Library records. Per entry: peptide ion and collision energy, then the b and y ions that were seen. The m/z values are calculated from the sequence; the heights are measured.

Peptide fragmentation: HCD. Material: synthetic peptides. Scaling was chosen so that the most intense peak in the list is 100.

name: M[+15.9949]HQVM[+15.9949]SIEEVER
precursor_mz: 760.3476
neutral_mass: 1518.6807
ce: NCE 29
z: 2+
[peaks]
175.12:46 (y1)
285.10:100 (b2)
304.16:12 (y2)
403.23:17 (y3)
413.16:51 (b3)
512.23:34 (b4)
532.27:20 (y4)
618.30:5 (y10^2)
659.26:5 (b5)
661.32:27 (y5)
686.83:49 (y11^2)
774.40:12 (y6)
861.43:41 (y7)
1008.47:46 (y8)
1107.54:63 (y9)
1235.59:80 (y10)

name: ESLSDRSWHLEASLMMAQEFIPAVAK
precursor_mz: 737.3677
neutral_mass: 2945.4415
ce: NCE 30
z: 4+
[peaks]
147.11:8 (y1)
218.15:13 (y2)
243.16:1 (y5^2)
317.22:8 (y3)
388.26:3 (y4)
485.31:100 (y5)
501.78:2 (y9^2)
549.75:6 (b9^2)
598.39:26 (y6)
606.29:9 (b10^2)
670.82:16 (b11^2)
706.33:31 (b12^2)
734.67:2 (b19^3)
745.46:60 (y7)
749.85:46 (b13^2)
806.39:56 (b14^2)
871.91:93 (b15^2)
874.50:48 (y8)
937.43:31 (b16^2)
961.44:2 (b8)
972.95:20 (b17^2)
1002.56:15 (y9)
1036.98:7 (b18^2)
1073.60:4 (y10)
1098.50:5 (b9)
1101.50:6 (b19^2)

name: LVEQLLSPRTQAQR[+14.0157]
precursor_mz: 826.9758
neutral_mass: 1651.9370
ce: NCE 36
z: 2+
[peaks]
189.13:100 (y1)
213.16:40 (b2)
342.20:19 (b3)
435.75:21 (y7^2)
470.26:38 (b4)
535.81:7 (y9^2)
583.34:9 (b5)
592.35:7 (y10^2)
617.34:8 (y5)
656.38:76 (y11^2)
720.90:7 (y12^2)
1464.82:19 (b13)

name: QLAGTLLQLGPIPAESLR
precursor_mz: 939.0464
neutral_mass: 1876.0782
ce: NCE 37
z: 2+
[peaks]
175.12:14 (y1)
242.15:19 (b2)
288.20:4 (y2)
313.19:10 (b3)
370.21:4 (b4)
375.24:15 (y3)
470.27:3 (y9^2)
471.26:4 (b5)
504.28:4 (y4)
575.31:1 (y5)
584.34:5 (b6)
672.37:46 (y6)
697.42:3 (b7)
785.45:1 (y7)
882.50:37 (y8)
939.53:100 (y9)
1052.61:51 (y10)
1180.67:41 (y11)
1293.75:42 (y12)
1406.84:15 (y13)
1507.88:5 (y14)
1564.91:11 (y15)
1635.94:12 (y16)

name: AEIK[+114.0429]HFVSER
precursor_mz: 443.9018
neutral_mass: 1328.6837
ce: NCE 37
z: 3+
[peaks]
175.12:54 (y1)
201.09:27 (b2)
304.16:4 (y2)
314.17:2 (b3)
319.17:2 (y5^2)
387.70:43 (y6^2)
391.19:60 (y3)
470.26:4 (b7^2)
490.26:61 (y4)
508.77:16 (y7^2)
565.31:3 (y8^2)
637.33:100 (y5)
693.37:1 (b5)
774.39:84 (y6)
1016.53:7 (y7)